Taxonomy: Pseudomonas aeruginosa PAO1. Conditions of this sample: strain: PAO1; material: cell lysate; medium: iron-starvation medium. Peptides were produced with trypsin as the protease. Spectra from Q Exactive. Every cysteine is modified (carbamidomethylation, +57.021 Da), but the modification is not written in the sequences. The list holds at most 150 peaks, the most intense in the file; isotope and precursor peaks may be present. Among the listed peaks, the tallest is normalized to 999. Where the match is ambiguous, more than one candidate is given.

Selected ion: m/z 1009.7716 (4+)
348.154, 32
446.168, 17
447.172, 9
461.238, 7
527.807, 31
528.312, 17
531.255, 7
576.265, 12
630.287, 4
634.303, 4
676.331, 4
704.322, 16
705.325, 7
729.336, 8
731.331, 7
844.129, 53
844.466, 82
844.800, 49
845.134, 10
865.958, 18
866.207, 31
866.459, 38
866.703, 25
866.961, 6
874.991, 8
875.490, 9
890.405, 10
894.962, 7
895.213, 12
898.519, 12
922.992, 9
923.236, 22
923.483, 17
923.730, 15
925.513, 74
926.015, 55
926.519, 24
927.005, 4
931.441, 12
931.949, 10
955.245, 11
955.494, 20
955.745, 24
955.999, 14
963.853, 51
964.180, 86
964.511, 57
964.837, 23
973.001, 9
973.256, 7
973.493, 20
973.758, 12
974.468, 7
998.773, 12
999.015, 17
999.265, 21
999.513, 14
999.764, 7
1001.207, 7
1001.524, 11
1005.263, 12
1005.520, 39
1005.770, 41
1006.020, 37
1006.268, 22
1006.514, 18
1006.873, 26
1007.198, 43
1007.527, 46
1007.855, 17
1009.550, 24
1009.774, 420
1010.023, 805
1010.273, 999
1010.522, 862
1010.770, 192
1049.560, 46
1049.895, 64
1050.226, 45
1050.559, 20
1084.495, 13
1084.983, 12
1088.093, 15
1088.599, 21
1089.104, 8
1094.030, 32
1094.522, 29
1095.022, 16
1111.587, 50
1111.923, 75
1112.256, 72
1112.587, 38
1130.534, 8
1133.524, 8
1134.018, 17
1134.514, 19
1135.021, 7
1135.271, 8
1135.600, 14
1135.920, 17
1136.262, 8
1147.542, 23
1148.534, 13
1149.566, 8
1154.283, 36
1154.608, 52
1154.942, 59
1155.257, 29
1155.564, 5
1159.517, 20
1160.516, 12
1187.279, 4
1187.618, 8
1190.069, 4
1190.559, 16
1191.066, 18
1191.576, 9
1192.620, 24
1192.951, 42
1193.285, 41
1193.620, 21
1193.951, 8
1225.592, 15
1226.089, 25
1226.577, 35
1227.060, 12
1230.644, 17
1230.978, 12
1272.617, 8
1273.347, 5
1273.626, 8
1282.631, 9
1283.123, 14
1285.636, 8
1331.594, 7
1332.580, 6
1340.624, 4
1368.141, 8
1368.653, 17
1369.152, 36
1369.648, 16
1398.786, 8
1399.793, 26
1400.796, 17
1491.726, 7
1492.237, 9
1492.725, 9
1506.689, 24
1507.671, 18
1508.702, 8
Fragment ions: y8 at 898.52, y9++ +R at 527.81, y16++ at 874.99, y17++ +T at 925.51, y20++ +PLD at 1088.09, y23+++ +AQR at 844.13, y26+++ +PFD at 963.85, y27+++ +E at 1006.87, y28+++ +K at 1049.56, y29+++ +W at 1111.59, y30+++ +A at 1135.27, y31+++ +G at 1154.28, y32+++ +D at 1192.62, y34+++ +EL at 1273.35, y34++++ at 955.25, y35++++ +A at 973.00, b3 +FAE at 348.15, b4 +L at 461.24, b5 +D at 576.27, b7 +GA at 704.32, b8 +W at 890.41, b10 +KE at 1147.54, b13 +PFD at 1506.69, b16++ +AQR at 931.44, b19++ +PLD at 1094.03, b23++ at 1285.64, b27++ at 1491.73, b10-NH3 at 1130.53, b25-H2O++ at 1368.65, b25-NH3++ at 1369.15, a7 at 676.33, precursor-H2O++++ at 1005.26, precursor-NH3++++ at 1005.52, precursor++++ at 1009.77, y9++ isotope at 528.31, b7 isotope at 705.33, y23+++ isotope at 844.47, y23+++ 2nd isotope at 844.80, y23+++ 3rd isotope at 845.13, y16++ isotope at 875.49, y17++ isotope at 926.02, y17++ 2nd isotope at 926.52, b16++ isotope at 931.95, y34++++ isotope at 955.49, y34++++ 2nd isotope at 955.75, y34++++ 3rd isotope at 956.00, y26+++ isotope at 964.18, y26+++ 2nd isotope at 964.51, y35++++ isotope at 973.26, precursor-NH3++++ isotope at 1005.77, precursor-NH3++++ 2nd isotope at 1006.02, precursor-NH3++++ 3rd isotope at 1006.27, precursor++++ isotope at 1010.02, precursor++++ 2nd isotope at 1010.27, precursor++++ 3rd isotope at 1010.52, y28+++ isotope at 1049.90, y28+++ 2nd isotope at 1050.23, y28+++ 3rd isotope at 1050.56, y20++ isotope at 1088.60, y20++ 2nd isotope at 1089.10, b19++ isotope at 1094.52, b19++ 2nd isotope at 1095.02, y29+++ isotope at 1111.92, y29+++ 2nd isotope at 1112.26, y29+++ 3rd isotope at 1112.59, y30+++ isotope at 1135.60, y31+++ isotope at 1154.61, y31+++ 2nd isotope at 1154.94, y32+++ isotope at 1192.95, y32+++ 2nd isotope at 1193.29, y32+++ 3rd isotope at 1193.62, b25-NH3++ isotope at 1369.65, b27++ isotope at 1492.24
Possible sequences:
  FAELDGAWKEPFDAQRPLDTPQGIALDRPQVATQVR (90%)
Mods: none
Explained intensity: 80%
Bonds covered: 17 of 35
Protein: Acyl-homoserine lactone acylase PvdQ (pvdQ, Q9I194)
Location: 596-631
Organism: Pseudomonas aeruginosa
Precursor neutral mass: 4035.057 Da
Order not shown by the fragments: P11-D13, A14-R16, P17-D19, P21-G23, I24-D27, P29-R36